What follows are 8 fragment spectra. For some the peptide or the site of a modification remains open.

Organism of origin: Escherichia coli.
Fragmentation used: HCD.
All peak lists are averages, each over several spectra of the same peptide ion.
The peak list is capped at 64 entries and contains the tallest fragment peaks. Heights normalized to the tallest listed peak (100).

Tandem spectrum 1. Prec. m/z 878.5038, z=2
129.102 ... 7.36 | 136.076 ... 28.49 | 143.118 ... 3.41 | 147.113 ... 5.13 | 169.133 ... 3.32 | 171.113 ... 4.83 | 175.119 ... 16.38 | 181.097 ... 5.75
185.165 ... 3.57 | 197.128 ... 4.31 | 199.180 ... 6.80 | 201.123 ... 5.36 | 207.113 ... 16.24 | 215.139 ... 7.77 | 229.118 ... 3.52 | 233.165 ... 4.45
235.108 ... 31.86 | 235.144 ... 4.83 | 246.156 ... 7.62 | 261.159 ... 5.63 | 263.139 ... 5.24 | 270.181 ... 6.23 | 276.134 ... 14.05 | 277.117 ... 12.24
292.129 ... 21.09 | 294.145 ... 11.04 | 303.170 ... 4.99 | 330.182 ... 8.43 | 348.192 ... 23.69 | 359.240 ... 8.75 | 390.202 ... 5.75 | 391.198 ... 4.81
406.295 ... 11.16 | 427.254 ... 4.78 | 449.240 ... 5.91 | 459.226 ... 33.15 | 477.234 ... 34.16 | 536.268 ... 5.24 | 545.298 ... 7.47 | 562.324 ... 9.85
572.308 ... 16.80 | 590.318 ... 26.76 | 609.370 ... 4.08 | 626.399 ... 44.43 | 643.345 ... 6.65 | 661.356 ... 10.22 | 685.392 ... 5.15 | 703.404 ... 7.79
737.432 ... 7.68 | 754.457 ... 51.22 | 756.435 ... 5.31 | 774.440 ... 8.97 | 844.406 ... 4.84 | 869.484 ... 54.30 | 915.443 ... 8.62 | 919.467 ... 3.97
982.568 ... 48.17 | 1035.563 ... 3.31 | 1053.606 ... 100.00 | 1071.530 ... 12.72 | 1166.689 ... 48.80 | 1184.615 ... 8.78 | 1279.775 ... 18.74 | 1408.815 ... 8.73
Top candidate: SFLELIALDQPGLLAR
Confidence in the match: 99%
Chemical formula: C81H134N20O23
Calculated mass: 1754.9931 Da
Taxon: Escherichia coli
Order taken from the database: S1-F2, P11-L13
Explained peaks: internal GL-CO 143.118, internal GL 171.113, y1+ 175.119, internal LD-CO 201.123, a2+ 207.113, internal LD 229.118, internal FL-CO 233.165, b2+ 235.108, y2+ 246.156, internal FL 261.159, b3-H2O+ 330.182, b3+ 348.192, y3+ 359.240, internal FLE 390.202, internal ELIA 427.254, a4+ 449.240, b4-H2O+ 459.226, b4+ 477.234, a5+ 562.324, b5-H2O+ 572.308, b5+ 590.318, y6-NH3+ 609.370, y6+ 626.399, b6-H2O+ 685.392, b6+ 703.404, y7-NH3+ 737.432, y7+ 754.457, b7-H2O+ 756.435, b7+ 774.440, y8+ 869.484, y9+ 982.568, y10+ 1053.606, y11+ 1166.689, y12+ 1279.775, y13+ 1408.815

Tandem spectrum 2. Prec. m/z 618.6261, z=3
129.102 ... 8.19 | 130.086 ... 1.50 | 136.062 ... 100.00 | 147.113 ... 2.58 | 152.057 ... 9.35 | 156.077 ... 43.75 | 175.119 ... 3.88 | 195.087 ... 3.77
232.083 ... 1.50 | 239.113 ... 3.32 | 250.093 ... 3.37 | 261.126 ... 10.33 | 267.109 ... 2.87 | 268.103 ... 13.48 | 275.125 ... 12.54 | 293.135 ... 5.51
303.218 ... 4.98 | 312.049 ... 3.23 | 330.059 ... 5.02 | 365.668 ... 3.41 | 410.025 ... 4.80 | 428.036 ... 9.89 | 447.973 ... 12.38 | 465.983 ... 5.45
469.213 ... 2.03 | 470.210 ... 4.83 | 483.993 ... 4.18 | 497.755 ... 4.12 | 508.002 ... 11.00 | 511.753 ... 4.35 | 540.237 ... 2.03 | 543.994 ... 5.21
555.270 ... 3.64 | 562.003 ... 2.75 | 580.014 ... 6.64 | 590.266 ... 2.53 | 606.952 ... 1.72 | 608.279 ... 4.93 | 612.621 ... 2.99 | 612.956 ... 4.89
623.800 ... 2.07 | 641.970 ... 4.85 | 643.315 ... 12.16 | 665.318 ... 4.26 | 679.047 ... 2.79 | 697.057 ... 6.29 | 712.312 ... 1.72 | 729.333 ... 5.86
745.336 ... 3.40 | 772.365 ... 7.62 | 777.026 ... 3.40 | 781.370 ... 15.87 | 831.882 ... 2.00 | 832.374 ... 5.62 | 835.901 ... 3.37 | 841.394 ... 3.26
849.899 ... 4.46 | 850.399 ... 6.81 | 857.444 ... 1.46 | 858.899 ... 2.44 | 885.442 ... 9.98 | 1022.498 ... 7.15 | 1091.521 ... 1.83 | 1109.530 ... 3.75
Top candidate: RKNEDIEHSHTVDHH
Confidence in the match: 99%
Chemical formula: C76H116N28O27
Calculated mass: 1852.8565 Da
Taxon: Escherichia coli
Order taken from the database: R1-D5, I6-E7, T11-D13
Explained peaks: y1+ 156.077, y2-H2O+ 275.125, y2+ 293.135, b8++ 511.753, b9++ 555.270, y5-H2O+ 590.266, y5+ 608.279, precursor-H2O+++ 612.621, precursor-NH3+++ 612.956, b10++ 623.800, b5+ 643.315, b11-H2O++ 665.318, y6+ 745.336, b13-H2O++ 772.365, b13++ 781.370, y7+ 832.374, b14-NH3++ 841.394, b14++ 849.899, b14++ isotope 850.399, a7+ 857.444, b7+ 885.442, b8+ 1022.498, b9-H2O+ 1091.521, b9+ 1109.530

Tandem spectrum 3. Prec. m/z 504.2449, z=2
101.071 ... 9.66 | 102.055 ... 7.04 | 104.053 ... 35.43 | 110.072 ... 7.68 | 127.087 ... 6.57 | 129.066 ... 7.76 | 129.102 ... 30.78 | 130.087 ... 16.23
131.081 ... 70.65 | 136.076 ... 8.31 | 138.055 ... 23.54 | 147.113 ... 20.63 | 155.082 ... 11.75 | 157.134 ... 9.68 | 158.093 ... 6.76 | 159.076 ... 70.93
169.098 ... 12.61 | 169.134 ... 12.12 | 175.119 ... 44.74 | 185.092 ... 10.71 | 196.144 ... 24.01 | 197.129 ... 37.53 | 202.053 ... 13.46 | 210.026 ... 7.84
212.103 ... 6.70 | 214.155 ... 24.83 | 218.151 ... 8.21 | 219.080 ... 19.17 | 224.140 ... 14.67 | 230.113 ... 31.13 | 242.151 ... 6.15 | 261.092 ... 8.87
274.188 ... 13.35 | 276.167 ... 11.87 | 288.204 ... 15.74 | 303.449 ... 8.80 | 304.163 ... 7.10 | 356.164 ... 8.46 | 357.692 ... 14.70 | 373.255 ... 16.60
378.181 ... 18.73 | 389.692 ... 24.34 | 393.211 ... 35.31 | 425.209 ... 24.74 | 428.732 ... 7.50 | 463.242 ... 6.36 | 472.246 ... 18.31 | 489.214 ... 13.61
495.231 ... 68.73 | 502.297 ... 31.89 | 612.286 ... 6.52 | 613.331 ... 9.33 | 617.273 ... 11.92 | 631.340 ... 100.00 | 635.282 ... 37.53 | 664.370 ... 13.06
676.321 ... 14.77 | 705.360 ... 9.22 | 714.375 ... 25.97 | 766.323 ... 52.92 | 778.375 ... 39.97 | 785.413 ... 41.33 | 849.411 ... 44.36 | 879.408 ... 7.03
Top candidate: SAAM(ox)EEVVR
Confidence in the match: 99%
Chemical formula: C40H70N12O16S
Calculated mass: 1006.4753 Da
Taxon: Escherichia coli
Order taken from the database: S1-A2
Explained peaks: imm(E) 102.055, imm(M) 104.053, a2+ 131.081, y1-NH3+ 158.093, b2+ 159.076, y1+ 175.119, b3-H2O+ 212.103, internal AM(ox) 219.080, b3+ 230.113, y2+ 274.188, y6-CH4SO++ 357.692, y3+ 373.255, y6++ 389.692, y7-CH4SO++ 393.211, y7++ 425.209, precursor-CH4SO++ 472.246, y4+ 502.297, y5-H2O+ 613.331, y5+ 631.340, y6-CH4SO+ 714.375, y6+ 778.375, y7-CH4SO+ 785.413, y7+ 849.411

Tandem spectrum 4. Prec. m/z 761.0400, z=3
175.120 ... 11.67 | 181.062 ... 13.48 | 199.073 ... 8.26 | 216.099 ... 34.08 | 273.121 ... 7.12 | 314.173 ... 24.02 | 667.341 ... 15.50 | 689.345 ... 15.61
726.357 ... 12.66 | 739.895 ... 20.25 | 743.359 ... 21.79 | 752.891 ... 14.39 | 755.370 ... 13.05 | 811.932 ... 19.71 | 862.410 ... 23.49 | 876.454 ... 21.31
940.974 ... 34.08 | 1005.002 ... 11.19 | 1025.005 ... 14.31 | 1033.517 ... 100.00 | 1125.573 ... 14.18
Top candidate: SQGQEEAEKLRATADYEVTR
Confidence in the match: 90%
Chemical formula: C94H153N29O37
Calculated mass: 2280.0982 Da
Taxon: Escherichia coli
Order taken from the database: S1-Q2, A7-D15, Y16-T19
Explained peaks: y1+ 175.120, b2-NH3+ 199.073, b2+ 216.099, b3+ 273.121, y5+ 667.341, y18+++ 689.345, precursor-NH3+++ 755.370, y14++ 811.932, y15++ 876.454, y16++ 940.974, y17++ 1005.002, y18-NH3++ 1025.005, y18++ 1033.517

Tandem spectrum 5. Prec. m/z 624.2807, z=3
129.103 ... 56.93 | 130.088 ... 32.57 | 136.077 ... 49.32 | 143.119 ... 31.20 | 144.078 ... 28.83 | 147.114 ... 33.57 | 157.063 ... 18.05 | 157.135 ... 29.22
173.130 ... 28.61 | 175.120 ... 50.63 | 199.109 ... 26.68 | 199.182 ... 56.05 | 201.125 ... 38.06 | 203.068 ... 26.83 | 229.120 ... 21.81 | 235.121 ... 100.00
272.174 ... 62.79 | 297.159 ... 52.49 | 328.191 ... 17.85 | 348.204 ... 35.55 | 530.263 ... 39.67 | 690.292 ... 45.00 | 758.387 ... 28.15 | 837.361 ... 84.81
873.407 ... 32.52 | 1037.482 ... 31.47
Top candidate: SDAANFDITVFC(cam)EEPR
Confidence in the match: 90%
Chemical formula: C80H119N21O29S
Calculated mass: 1869.8203 Da
Taxon: Escherichia coli
Order taken from the database: S1-D2, A3-I8, T9-V10
Explained peaks: y1+ 175.120, b2+ 203.068, y2+ 272.174, y4+ 530.263, y5+ 690.292, y6+ 837.361, y8+ 1037.482

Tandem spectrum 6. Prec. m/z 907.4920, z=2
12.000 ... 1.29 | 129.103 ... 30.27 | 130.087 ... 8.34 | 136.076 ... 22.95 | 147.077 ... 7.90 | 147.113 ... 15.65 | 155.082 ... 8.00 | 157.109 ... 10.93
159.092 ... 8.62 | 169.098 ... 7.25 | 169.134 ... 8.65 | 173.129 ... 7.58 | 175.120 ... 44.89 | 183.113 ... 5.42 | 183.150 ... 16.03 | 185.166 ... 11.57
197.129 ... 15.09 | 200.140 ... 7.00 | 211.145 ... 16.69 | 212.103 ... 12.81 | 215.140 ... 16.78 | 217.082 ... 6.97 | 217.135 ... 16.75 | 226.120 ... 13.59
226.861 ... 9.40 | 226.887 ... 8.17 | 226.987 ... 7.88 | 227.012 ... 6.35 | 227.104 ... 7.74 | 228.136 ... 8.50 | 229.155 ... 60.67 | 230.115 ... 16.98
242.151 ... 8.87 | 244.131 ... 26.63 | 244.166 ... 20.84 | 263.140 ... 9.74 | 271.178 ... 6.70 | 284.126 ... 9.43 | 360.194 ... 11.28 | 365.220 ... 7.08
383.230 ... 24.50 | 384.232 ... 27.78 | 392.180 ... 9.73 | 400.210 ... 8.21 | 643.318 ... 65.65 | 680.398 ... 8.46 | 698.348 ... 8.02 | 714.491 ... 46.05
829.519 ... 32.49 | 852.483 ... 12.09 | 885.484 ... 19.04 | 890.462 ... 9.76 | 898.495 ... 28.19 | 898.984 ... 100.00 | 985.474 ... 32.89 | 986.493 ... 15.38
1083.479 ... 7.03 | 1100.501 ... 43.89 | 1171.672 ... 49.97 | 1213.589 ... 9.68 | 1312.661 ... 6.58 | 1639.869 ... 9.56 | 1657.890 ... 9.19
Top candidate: RNTVGDNLDDLVTILR
Confidence in the match: 90%
Chemical formula: C76H132N24O27
Calculated mass: 1812.9694 Da
Taxon: Escherichia coli
Order taken from the database: N2-D6, N7-D9, T13-L15
Explained peaks: y1-H2O+ 157.109, y1+ 175.120, internal TI-H2O 197.129, internal NL-CO 200.140, internal TI 215.140, internal NL 228.136, y2-NH3+ 271.178, b6+ 643.318, b13-H2O++ 698.348, y6+ 714.491, y7+ 829.519, precursor-H2O++ 898.495, precursor-NH3++ 898.984, b9+ 985.474, b9+ isotope 986.493, b10-NH3+ 1083.479, b10+ 1100.501, y10+ 1171.672, b11+ 1213.589, b12+ 1312.661, b15+ 1639.869, y15+ 1657.890

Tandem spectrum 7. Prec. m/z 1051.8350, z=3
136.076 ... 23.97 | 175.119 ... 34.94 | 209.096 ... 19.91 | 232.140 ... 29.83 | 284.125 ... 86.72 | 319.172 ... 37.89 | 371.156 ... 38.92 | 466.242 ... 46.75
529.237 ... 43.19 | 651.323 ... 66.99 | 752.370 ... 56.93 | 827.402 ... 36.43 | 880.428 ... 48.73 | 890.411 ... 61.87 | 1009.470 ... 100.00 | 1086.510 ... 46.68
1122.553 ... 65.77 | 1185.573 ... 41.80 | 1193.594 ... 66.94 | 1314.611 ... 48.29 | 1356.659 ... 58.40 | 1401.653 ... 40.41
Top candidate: RQEN(deam)GQIC(cam)VVESPADIYAIEQTGQFSGR
Confidence in the match: 99%
Chemical formula: C133H209N39O48S
Calculated mass: 3152.4833 Da
Taxon: Escherichia coli
Order taken from the database: R1-N4, G5-I7, C8-V9, P13-I16, G23-Q24
Explained peaks: imm(Y) 136.076, y1+ 175.119, y2+ 232.140, internal PAD 284.125, y3+ 319.172, internal SPAD 371.156, y4+ 466.242, b4+ 529.237, y6+ 651.323, y7+ 752.370, b7+ 827.402, y8+ 880.428, y9+ 1009.470, b9+ 1086.510, y10+ 1122.553, b10+ 1185.573, y11+ 1193.594, b11+ 1314.611, y12+ 1356.659, b12+ 1401.653

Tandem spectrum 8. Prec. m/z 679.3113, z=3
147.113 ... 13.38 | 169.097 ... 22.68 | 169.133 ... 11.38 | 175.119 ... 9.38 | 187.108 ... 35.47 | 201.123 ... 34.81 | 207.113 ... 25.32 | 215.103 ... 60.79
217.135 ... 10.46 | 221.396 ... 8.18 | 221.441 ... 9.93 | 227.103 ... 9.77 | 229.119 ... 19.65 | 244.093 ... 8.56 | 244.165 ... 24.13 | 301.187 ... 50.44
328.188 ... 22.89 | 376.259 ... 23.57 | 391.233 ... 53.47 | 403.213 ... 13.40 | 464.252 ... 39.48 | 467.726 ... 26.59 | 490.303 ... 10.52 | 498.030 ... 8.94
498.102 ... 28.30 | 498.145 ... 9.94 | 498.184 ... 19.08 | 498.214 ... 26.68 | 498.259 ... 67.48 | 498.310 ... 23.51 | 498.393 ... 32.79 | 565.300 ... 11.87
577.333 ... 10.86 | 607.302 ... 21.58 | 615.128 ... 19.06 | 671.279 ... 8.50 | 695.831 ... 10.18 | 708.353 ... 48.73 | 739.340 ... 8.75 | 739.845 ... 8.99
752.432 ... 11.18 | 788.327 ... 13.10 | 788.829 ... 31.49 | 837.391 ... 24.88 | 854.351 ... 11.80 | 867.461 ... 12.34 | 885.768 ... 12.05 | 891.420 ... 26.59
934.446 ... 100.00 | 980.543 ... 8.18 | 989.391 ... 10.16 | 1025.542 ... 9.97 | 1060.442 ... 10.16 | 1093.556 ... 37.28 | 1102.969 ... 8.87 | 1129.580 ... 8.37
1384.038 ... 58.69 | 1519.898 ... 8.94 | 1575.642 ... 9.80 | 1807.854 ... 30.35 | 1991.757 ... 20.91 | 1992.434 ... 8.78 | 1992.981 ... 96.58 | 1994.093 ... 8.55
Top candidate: S(ph)DYKSTLNLPETGFPMR
Confidence in the match: 40%
Other contenders: SDYKS(ph)TLNLPETGFPMR (20%); SDYKST(ph)LNLPETGFPMR (20%)
Taxon: Escherichia coli
Explained peaks under the best match: y1+ 175.119, y3+ 403.213, y8++ 467.726, y5+ 607.302, y6+ 708.353, y7+ 837.391, b8-H3PO4+ 891.420, y8+ 934.446, b8+ 989.391